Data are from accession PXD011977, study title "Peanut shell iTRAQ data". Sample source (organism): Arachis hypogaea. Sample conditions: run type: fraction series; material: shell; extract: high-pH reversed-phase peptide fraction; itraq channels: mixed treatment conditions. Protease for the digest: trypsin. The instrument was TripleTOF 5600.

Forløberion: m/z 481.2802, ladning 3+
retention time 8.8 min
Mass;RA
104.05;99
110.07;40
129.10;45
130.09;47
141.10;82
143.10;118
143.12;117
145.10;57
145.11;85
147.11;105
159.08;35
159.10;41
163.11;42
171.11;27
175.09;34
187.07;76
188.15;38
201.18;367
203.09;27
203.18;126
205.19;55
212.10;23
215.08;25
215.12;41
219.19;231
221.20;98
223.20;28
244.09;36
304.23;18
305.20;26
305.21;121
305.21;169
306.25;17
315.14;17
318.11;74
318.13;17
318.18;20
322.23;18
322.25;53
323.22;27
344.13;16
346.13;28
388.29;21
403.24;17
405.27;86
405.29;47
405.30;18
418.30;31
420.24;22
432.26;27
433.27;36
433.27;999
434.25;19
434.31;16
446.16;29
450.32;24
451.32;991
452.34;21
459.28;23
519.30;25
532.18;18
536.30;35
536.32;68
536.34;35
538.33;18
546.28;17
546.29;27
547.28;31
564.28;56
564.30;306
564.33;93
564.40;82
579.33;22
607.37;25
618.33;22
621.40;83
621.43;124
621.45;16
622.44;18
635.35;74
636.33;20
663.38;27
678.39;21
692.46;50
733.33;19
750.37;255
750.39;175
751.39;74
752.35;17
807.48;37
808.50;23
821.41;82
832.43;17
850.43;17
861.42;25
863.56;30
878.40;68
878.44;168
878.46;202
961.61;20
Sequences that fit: {"[iTRAQ8plex]-QMADAGIK[iTRAQ8plex]": "very strong, 99%"}
Mods: an iTRAQ 8-plex tag on the N-terminus and an iTRAQ 8-plex tag on K8
Molecular formula: C48[13C]14H108N16[15N]2O18S
Matched intensity: 53%
Order taken from the database: none
Explained peaks: 104.05 immonium M; 143.12 int GI-28; 159.08 int AD-28; 171.11 int GI; 187.07 int AD; 244.09 int DAG; 305.21 whole tag; 318.11 int MAD; 405.27 a1; 433.27 b1; 451.32 y1; 536.32 a2; 546.29 b2-18; 547.28 b2-17; 564.30 b2; 564.40 y2; 607.37 a3; 618.33 b3-17; 621.43 y3; 635.35 b3; 692.46 y4; 750.37 b4; 807.48 y5; 821.41 b5; 850.43 a6; 861.42 b6-17; 878.44 b6